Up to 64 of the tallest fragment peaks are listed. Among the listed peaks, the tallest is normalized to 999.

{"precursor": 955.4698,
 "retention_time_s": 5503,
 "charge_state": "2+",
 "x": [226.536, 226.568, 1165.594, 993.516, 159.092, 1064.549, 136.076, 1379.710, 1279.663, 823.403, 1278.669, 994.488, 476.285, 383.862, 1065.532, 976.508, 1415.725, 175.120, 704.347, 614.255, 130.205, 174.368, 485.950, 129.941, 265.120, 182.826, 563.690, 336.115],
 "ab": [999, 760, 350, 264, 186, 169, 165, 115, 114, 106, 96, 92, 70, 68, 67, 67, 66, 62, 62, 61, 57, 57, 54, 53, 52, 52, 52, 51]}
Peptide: TDWQTLTAGIMTDTTVR (99%)
Mods: none | Molecular formula: C81H132N22O29S | Precursor mass error: -0.0 ppm | Explained intensity: 34% | Backbone bonds with an ion: 7 of 16 | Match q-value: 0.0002 | Source protein: DUF1793-domain-containing protein (FOMPIDRAFT_1054860, S8EYX6) | Neutral mass: 1908.925 Da | Stretches of unproven order: T1-T5, G9-I10, M11-D13, T14-V16
Identified fragments: y11 = 1165.59; y9 = 993.52; immonium W = 159.09; y10 = 1064.55; y12 13C = 1279.66; y7 = 823.40; y12 = 1278.67; y4 = 476.29; y1 = 175.12; b5-18 = 614.26

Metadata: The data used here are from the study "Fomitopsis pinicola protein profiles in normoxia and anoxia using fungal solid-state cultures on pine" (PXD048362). Biological source: Fomitopsis pinicola. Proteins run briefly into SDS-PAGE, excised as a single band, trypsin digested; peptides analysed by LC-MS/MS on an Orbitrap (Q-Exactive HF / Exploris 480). Protease: trypsin. The instrument was Orbitrap Exploris 480.